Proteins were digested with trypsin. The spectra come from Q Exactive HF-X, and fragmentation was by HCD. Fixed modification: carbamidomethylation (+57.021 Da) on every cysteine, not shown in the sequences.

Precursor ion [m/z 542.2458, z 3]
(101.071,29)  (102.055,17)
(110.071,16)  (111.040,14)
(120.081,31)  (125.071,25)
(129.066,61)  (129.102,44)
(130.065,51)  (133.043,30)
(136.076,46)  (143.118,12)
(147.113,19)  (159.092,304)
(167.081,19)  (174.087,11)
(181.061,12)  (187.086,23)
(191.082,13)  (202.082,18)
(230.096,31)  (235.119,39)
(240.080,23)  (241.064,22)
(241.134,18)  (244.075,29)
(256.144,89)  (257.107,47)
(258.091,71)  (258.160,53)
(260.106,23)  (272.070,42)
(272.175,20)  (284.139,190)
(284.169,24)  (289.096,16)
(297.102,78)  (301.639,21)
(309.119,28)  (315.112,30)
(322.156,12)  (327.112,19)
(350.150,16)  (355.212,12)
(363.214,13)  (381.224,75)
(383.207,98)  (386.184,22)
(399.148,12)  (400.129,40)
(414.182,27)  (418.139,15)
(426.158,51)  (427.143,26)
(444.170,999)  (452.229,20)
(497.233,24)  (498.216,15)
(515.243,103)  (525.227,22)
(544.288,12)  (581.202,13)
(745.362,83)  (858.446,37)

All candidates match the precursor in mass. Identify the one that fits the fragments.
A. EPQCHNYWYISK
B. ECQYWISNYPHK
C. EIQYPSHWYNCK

B - ECQYWISNYPHK. Matched b and y ions: 1 for A, 8 for B and 1 for C.

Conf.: near certain, 99%
Annotated peaks: 101.071 -> imm(Q) | 102.055 -> a1 | 110.071 -> imm(H) | 129.102 -> y1-H2O | 133.043 -> imm(C(cam)) | 136.076 -> imm(Y) | 147.113 -> y1 | 159.092 -> imm(W) | 272.070 -> b2-H2O | 284.169 -> y2 | 363.214 -> y3-H2O | 381.224 -> y3 | 400.129 -> b3-H2O | 418.139 -> b3 | 544.288 -> y4 | 581.202 -> b4 | 745.362 -> y6 | 858.446 -> y7